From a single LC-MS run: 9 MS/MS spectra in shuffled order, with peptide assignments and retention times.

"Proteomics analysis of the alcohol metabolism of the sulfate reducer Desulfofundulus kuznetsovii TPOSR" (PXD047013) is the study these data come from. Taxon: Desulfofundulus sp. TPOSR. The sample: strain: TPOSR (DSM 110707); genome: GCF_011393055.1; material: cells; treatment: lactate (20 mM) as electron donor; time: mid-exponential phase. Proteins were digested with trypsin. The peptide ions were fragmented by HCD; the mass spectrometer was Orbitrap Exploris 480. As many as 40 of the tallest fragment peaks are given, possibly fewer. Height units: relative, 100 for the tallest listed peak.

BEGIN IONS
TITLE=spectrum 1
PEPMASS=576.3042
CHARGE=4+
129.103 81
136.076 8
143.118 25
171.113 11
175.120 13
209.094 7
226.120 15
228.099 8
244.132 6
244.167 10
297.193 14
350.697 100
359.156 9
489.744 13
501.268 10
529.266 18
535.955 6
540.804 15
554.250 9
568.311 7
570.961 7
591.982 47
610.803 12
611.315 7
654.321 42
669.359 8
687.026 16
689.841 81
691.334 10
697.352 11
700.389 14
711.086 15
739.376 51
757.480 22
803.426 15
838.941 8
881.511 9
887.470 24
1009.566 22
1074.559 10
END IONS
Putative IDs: {"DKDGIPAKVASIEYDPNRSAR": "99%"}
Fragment assignments: y1 (175.12), y6 (700.39), y6++ (350.70), y8++ (489.74), y10++ (610.80), y11++ (654.32), y12++ (689.84), y13++ (739.38), y14++ (803.43), y14+++ (535.96), y15++ (838.94), y16++ (887.47), y16+++ (591.98), y19+++ (687.03), b2 (244.13), b3 (359.16), b5 (529.27), b7 (697.35), b2-H2O (226.12), a5 (501.27), a7 (669.36), int(GI-CO) (143.12), int(GI) (171.11), int(PAK) (297.19), imm(Y) (136.08)
RT: 20.1 min

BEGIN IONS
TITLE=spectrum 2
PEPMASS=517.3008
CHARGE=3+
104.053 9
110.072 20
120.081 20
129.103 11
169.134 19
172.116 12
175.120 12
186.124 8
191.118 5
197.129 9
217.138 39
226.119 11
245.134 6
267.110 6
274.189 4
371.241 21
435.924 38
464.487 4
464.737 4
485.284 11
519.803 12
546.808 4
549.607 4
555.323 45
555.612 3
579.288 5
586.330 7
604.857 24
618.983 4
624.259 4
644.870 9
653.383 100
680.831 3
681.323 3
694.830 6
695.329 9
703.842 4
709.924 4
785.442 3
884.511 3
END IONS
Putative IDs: {"MLPVAHVFNRLPR": "99%"}
Fragment assignments: y1 (175.12), y8++ (519.80), y9++ (555.32), y10++ (604.86), y11++ (653.38), y11+++ (435.92), y12++ (709.92), b2 (245.13), y6-NH3 (785.44), y7-NH3 (884.51), y9-NH3++ (546.81), y11-NH3++ (644.87), a2 (217.14), int(PV-CO) (169.13), int(PV) (197.13), imm(M) (104.05), imm(H) (110.07), imm(F) (120.08)
RT: 26.1 min

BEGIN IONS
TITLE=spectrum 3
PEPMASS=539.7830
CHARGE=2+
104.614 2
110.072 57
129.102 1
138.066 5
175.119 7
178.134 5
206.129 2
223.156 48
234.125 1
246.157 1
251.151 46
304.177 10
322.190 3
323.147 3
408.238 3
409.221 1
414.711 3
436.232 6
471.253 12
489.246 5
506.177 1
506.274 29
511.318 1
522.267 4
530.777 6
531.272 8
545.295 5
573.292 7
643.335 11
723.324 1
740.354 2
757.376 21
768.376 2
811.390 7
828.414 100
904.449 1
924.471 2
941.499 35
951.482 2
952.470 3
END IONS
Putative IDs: {"HLANHPYAR": "99%"}
Fragment assignments: y1 (175.12), y2 (246.16), y3 (409.22), y4 (506.27), y5 (643.34), y6 (757.38), y7 (828.41), y7++ (414.71), y8 (941.50), y8++ (471.25), b2 (251.15), b3 (322.19), b4 (436.23), b5 (573.29), b8 (904.45), y4-NH3 (489.25), y6-NH3 (740.35), y7-NH3 (811.39), y8-NH3 (924.47), b3-H2O (304.18), a2 (223.16), a4 (408.24), a5 (545.30), prec-H2O++ (530.78), prec-NH3++ (531.27), int(ANH) (323.15), imm(H) (110.07)
RT: 7.1 min

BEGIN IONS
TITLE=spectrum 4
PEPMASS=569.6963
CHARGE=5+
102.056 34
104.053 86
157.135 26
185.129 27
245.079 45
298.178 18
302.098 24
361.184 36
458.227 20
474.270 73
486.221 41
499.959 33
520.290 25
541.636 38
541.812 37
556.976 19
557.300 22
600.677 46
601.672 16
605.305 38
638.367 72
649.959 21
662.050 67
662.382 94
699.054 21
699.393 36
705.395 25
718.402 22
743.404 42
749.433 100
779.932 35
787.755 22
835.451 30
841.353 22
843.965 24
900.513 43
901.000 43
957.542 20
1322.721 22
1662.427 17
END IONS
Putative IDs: {"IAGDEMDEAIIQHVKKAYNLMIGER": "99%"}
Fragment assignments: y3 (361.18), y4 (474.27), y5 (605.31), y6 (718.40), y11 (1322.72), y13++ (779.93), y13+++ (520.29), y14++ (843.97), y15++ (900.51), y15+++ (600.68), y16+++ (638.37), y17+++ (662.05), y19+++ (743.40), b2 (185.13), b5 (486.22), y14-NH3++ (835.45), a2 (157.14), a5 (458.23), int(DE) (245.08), int(GDE) (302.10), imm(E) (102.06), imm(M) (104.05), y17+++ 13C (662.38)
RT: 44.4 min

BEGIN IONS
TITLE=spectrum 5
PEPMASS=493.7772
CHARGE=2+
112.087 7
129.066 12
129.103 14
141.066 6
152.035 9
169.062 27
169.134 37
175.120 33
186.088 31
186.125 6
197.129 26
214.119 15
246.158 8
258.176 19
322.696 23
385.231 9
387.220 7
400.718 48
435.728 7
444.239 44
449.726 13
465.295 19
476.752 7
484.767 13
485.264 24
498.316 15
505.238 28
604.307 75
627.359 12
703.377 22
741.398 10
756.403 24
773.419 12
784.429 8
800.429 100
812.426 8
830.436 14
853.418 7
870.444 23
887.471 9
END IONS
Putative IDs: {"VNEEIRAR": "99%"}
Fragment assignments: y1 (175.12), y2 (246.16), y4++ (258.18), y5++ (322.70), y6 (773.42), y6++ (387.22), y7 (887.47), y7++ (444.24), b2 (214.12), b6 (741.40), b7 (812.43), y3-NH3 (385.23), y4-NH3 (498.32), y5-NH3 (627.36), y6-NH3 (756.40), y7-NH3 (870.44), y7-NH3++ (435.73), a2 (186.13), a7 (784.43), prec-H2O++ (484.77), prec-NH3++ (485.26), imm(R-NH3) (112.09)
RT: 8.5 min

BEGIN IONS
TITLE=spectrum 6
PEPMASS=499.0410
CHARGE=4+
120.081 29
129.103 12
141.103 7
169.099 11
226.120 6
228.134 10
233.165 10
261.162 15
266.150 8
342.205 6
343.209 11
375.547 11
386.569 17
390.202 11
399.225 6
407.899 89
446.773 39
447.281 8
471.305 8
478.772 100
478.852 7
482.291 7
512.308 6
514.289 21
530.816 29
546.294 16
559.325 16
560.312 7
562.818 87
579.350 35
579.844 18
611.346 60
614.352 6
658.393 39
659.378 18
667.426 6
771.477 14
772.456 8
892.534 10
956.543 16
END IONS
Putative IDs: {"FLEVIGLPPAPQM(+15.99)IKAPR": "99%"}
Fragment assignments: y3 (343.21), y4 (471.31), y8 (956.54), y8++ (478.77), y9++ (514.29), y10++ (562.82), y10+++ (375.55), y11++ (611.35), y11+++ (407.90), b2 (261.16), b3 (390.20), b6 (659.38), b7 (772.46), y6-CH4SO (667.43), y8-CH4SO (892.53), y8-CH4SO++ (446.77), y9-CH4SO++ (482.29), y10-CH4SO++ (530.82), a2 (233.17), int(PA-CO) (141.10), int(PA) (169.10), int(PQ) (226.12), int(PPA) (266.15), int(LEV) (342.21), int(EVIG) (399.23), imm(F) (120.08)
RT: 32.6 min

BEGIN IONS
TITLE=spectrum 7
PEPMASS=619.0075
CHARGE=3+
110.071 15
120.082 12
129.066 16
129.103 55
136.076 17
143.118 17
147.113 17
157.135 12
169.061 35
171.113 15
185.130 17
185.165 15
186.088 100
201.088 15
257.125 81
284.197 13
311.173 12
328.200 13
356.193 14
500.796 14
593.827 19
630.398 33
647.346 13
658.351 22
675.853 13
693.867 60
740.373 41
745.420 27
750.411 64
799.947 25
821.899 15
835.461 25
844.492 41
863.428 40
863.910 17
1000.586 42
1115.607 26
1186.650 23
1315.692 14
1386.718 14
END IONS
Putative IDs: {"GQAVIAEADGVVDVREVK": "99%"}
Fragment assignments: y1 (147.11), y5 (630.40), y6 (745.42), y7 (844.49), y9 (1000.59), y9++ (500.80), y10 (1115.61), y11 (1186.65), y11++ (593.83), y12 (1315.69), y12++ (658.35), y13 (1386.72), y13++ (693.87), y14++ (750.41), y15++ (799.95), y16++ (835.46), b2 (186.09), b3 (257.13), b4 (356.19), y1-H2O (129.10), b2-NH3 (169.06), a4 (328.20), int(AV-CO) (143.12), int(IA-CO) (157.14), int(AV) (171.11), int(IA) (185.13), int(AE) (201.09), int(AVI) (284.20)
RT: 25.4 min

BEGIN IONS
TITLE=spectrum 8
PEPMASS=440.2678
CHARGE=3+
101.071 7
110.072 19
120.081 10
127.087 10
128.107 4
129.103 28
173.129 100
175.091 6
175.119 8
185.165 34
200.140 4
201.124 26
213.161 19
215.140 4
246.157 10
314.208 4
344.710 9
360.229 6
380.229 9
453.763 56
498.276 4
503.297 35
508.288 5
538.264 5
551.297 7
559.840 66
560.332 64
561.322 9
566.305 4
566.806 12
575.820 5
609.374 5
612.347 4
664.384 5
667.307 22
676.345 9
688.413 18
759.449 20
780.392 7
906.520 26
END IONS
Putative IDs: {"TVLVFAKGEKAR": "98%"}
Fragment assignments: y1 (175.12), y2 (246.16), y4 (503.30), y6 (688.41), y6++ (344.71), y7 (759.45), y7++ (380.23), y8 (906.52), y8++ (453.76), y10++ (559.84), y11++ (609.37), b2 (201.12), b3 (314.21), a2 (173.13), int(VL-CO) (185.17), int(AK) (200.14), int(VL) (213.16), int(LVF) (360.23), imm(F) (120.08)
RT: 14.3 min

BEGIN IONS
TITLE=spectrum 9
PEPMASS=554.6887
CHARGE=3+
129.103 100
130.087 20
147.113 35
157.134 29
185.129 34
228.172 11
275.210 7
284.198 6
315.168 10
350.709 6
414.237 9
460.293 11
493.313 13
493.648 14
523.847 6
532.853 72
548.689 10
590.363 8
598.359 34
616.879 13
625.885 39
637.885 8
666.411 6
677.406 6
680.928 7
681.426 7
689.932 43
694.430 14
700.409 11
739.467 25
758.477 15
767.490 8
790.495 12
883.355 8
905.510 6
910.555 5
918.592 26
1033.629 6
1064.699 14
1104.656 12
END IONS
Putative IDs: {"ALVKADPNLRPVLKK": "99%"}
Fragment assignments: y1 (147.11), y2 (275.21), y9 (1064.70), y9++ (532.85), y10++ (590.36), y11++ (625.89), y12++ (689.93), y12+++ (460.29), y13++ (739.47), y13+++ (493.31), b2 (185.13), b3 (284.20), b6 (598.36), b12++ (637.89), b13++ (694.43), b14++ (758.48), y1-H2O (129.10), y1-NH3 (130.09), y11-H2O++ (616.88), y12-H2O++ (680.93), y12-NH3++ (681.43), b7-H2O (677.41), b9-NH3 (905.51), a2 (157.13), prec-H2O+++ (548.69), int(VK) (228.17), int(KAD) (315.17), int(VKAD) (414.24), y13+++ 13C (493.65)
RT: 15.4 min